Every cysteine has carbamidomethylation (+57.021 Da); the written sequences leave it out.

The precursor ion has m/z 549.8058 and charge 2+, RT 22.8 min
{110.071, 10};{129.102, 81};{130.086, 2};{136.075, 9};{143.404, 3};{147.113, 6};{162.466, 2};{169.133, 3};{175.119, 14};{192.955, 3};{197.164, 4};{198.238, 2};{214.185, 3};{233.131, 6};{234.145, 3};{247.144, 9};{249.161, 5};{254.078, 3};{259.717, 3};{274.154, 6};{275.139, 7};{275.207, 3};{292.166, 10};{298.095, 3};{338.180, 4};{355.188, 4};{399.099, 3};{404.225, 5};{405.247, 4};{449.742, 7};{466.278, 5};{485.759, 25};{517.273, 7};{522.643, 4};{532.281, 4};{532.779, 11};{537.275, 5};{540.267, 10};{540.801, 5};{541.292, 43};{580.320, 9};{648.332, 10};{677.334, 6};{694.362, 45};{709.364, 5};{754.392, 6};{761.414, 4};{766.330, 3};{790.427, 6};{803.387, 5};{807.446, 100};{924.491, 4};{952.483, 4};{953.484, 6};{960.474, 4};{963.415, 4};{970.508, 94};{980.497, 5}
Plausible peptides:
1. KYLNNKYR | 99%
Calculated mass: 1097.5982 Da | Explained intensity: 61% | Backbone bonds with an ion: 7 of 7 | Neutral mass: 1097.597 Da
Interpreted peaks: {"136.075": "imm Y", "175.119": "y1", "274.154": "b2-H2O", "275.139": "b2-NH3", "292.166": "b2", "338.180": "y2", "404.225": "y6++", "405.247": "b3", "466.278": "y3", "485.759": "y7++", "540.801": "p-H2O++", "541.292": "p-NH3++", "580.320": "y4", "677.334": "y5-NH3", "694.362": "y5", "790.427": "y6-NH3", "807.446": "y6", "924.491": "b7", "953.484": "y7-NH3", "970.508": "y7"}

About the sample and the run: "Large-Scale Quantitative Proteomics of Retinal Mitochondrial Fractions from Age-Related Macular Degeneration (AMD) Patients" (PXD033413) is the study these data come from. Sample: Homo sapiens. The sample: material: retinal pigment epithelium, organelle-enriched fraction; clinical group: no AMD (Minnesota Grading System stage 1). For digestion, trypsin was used. Instrument: Orbitrap Fusion Lumos.